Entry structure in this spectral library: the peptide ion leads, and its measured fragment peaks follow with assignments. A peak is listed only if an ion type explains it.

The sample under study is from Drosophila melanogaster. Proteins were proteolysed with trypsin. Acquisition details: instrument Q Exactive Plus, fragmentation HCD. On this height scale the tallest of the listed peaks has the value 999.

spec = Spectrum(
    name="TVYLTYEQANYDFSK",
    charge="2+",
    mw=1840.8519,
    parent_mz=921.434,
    mz=[129.103,136.076,173.129,201.124,234.145,249.160,277.155,360.191,364.187,378.202,381.214,496.240,659.304,773.345,844.383,955.417,972.440,1101.486,1264.549,1365.596,1478.678,1641.748],
    h=[198,810,961,972,185,364,289,203,854,207,202,274,205,292,483,233,352,675,645,999,360,235],
    label=["y1-H2O","imm Y","a2","b2","y2","int YL-CO","int YL","int YLT-H2O","b3","int YLT","y3","y4","y5","y6","y7","y8-NH3","y8","y9","y10","y11","y12","y13"]
)
Probability correct: 0.99

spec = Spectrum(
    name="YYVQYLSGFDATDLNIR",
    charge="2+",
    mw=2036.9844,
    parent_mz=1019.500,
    mz=[175.119,228.135,288.204,292.130,299.139,327.134,391.197,426.202,515.332,554.262,630.359,717.326,731.405,797.898,802.444,917.470,1064.537,1121.558,1208.591,1321.676,1484.739,1595.778,1612.800],
    h=[200,218,90,110,384,582,239,217,200,106,104,92,84,94,280,267,134,581,999,552,468,81,146],
    label=["y1","int VQ","y2","int QY","a2","b2","int YVQ","b3","y4","b4","y5","b5","y6","y14-H2O 2+","y7","y8","y9","y10","y11","y12","y13","y14-NH3","y14"]
)
Probability correct: 0.99